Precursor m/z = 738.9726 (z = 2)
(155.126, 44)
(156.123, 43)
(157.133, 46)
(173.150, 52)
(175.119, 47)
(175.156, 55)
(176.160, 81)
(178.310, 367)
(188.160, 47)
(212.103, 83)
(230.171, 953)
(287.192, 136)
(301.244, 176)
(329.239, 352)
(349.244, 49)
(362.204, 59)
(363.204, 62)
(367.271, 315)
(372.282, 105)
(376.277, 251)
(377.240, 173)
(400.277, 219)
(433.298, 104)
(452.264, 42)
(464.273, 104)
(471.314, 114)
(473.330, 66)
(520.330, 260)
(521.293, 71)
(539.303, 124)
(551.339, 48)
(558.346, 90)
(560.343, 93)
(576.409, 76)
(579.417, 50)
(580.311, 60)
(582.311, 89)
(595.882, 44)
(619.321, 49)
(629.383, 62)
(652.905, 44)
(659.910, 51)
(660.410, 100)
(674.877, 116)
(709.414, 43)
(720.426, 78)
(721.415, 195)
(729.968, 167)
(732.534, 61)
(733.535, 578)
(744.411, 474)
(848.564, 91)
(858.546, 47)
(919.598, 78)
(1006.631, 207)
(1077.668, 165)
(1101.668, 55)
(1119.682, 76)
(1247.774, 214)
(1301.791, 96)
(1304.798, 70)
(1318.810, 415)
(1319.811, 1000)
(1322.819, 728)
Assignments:
mz,ion
376.28,y1
733.54,y2
848.56,y3
919.60,y4
1006.63,y5
1077.67,y6
595.88,y7++
287.19,b1
400.28,b2
471.31,b3
558.35,b4
629.38,b5
744.41,b6
1101.67,b7
551.34,b7++
372.28,a2
729.97,precursor-H2O++
230.17,whole tag
Sequence: [TMT6plex]-GLASADK[TMT6plex]K[TMT6plex] (prob. 0.99)
Molecular formula: C57[13C]12H120N13[15N]3O18; Theoretical neutral mass: 1475.9280 Da; Matched intensity: 37%; Bonds covered: 7 of 7; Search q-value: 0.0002; Measured neutral mass: 1475.931 Da

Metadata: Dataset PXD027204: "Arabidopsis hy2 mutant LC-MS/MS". Source organism: Arabidopsis thaliana. Conditions of this sample: strain: Col-4; material: seedlings; genotype: wild type; medium: half-strength Murashige and Skoog, 1% sucrose, agar; fraction: 5. Peptides were generated by digestion with trypsin. Mass spectrometer Orbitrap Fusion Lumos, fragmentation HCD.